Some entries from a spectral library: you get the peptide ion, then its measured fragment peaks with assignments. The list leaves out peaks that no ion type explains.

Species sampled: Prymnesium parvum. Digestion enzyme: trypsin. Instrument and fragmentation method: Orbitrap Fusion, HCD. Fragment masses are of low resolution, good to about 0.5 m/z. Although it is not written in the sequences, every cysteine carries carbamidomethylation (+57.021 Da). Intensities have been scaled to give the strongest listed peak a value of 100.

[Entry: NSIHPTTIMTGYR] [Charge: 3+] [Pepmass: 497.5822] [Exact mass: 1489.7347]
136.16 77.8 (Y immonium)
157.12 13.4 (y1-H2O)
175.14 50.8 (y1)
185.08 18.9 (b2-NH3)
297.16 11.5 (b3-H2O)
338.23 14.3 (y2)
395.21 61.3 (y3)
435.24 10.8 (b4-NH3)
452.25 35.3 (b4)
479.31 13.4 (y4-NH3)
627.35 100.0 (y5)
733.40 18.6 (b7-H2O)
751.43 33.1 (b7)
1039.59 33.1 (y9)
Confidence in the match: confident, 99%

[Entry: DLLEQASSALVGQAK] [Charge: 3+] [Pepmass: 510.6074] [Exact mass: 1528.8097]
129.07 12.0 (y1-H2O)
147.11 12.0 (y1)
200.15 5.8 (y2-H2O)
201.16 99.4 (a2)
218.17 19.6 (y2)
229.12 49.8 (b2)
328.26 5.5 (y3-H2O)
329.17 10.7 (y3-NH3)
342.24 10.7 (b3)
403.26 72.0 (y4)
484.33 5.2 (y5-H2O)
502.31 100.0 (y5)
521.35 7.7 (y11-H2O²⁺)
599.42 5.7 (b5)
615.43 50.4 (y6)
670.29 9.3 (b6)
686.42 15.5 (y7)
687.50 6.0 (y7 iso1)
773.38 12.7 (y8)
860.52 16.9 (y9)
931.51 5.7 (y10)
Confidence in the match: confident, 99%

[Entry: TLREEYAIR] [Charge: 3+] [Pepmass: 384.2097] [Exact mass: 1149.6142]
136.20 100.0 (Y immonium)
157.14 27.9 (y1-H2O)
175.13 88.1 (y1)
187.17 55.7 (a2)
270.27 8.1 (y2-H2O)
271.19 14.6 (y2-NH3)
288.24 33.0 (y2)
359.25 61.7 (y3)
371.25 15.1 (b3)
468.75 29.0 (y7²⁺)
500.30 19.2 (b4)
516.27 7.4 (y8-H2O²⁺)
522.36 41.7 (y4)
525.29 30.8 (y8²⁺)
629.36 24.9 (b5)
762.36 15.0 (y6-H2O)
780.42 11.8 (y6)
Confidence in the match: confident, 99%

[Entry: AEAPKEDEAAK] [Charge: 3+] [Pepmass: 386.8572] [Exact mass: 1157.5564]
129.15 100.0 (y1-H2O)
147.16 52.2 (y1)
173.14 84.7 (a2)
183.07 7.2 (b2-H2O)
200.24 7.6 (y2-H2O)
201.10 42.5 (b2)
218.16 20.8 (y2)
272.22 37.5 (b3)
289.18 13.2 (y3)
395.69 9.1 (y7²⁺)
418.32 12.7 (y4)
444.24 29.7 (y8²⁺)
533.25 10.4 (y5)
644.29 10.3 (y6-H2O)
662.32 36.7 (y6)
741.32 8.2 (b7)
790.43 29.4 (y7)
887.52 8.8 (y8)
Confidence in the match: confident, 99%

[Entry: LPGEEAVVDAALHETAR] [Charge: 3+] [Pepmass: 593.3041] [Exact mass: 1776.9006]
175.20 55.8 (y1)
183.19 42.0 (a2)
211.04 30.4 (b2)
229.08 29.0 (y2-NH3)
347.13 34.9 (y3)
434.83 76.2 (y8²⁺)
476.26 89.1 (y4)
541.77 38.6 (y10²⁺)
555.89 46.0 (y16³⁺)
583.40 28.9 (b12²⁺)
613.35 100.0 (y5)
726.42 37.8 (y6)
784.40 36.7 (y15²⁺)
797.36 47.3 (y7)
868.57 98.5 (y8)
983.58 81.7 (y9)
1082.60 70.3 (y10)
1083.68 28.6 (y10 iso1)
Confidence in the match: confident, 99%

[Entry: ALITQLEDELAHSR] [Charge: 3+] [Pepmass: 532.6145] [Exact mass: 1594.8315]
157.17 100.0 (a2 or y1-H2O)
175.23 17.6 (y1)
185.20 82.9 (b2)
262.18 30.0 (y2)
399.24 38.3 (y3)
414.16 9.3 (y7²⁺)
470.29 47.0 (y4)
535.33 16.3 (y9²⁺)
583.27 25.5 (y5)
590.36 22.0 (b11-H2O²⁺ or y10-H2O²⁺)
623.32 9.1 (b6-NH3)
649.89 11.8 (y11²⁺)
706.38 18.8 (y12²⁺)
712.46 27.3 (y6)
827.32 37.1 (y7)
956.49 65.8 (y8)
1069.57 83.6 (y9)
Confidence in the match: confident, 99%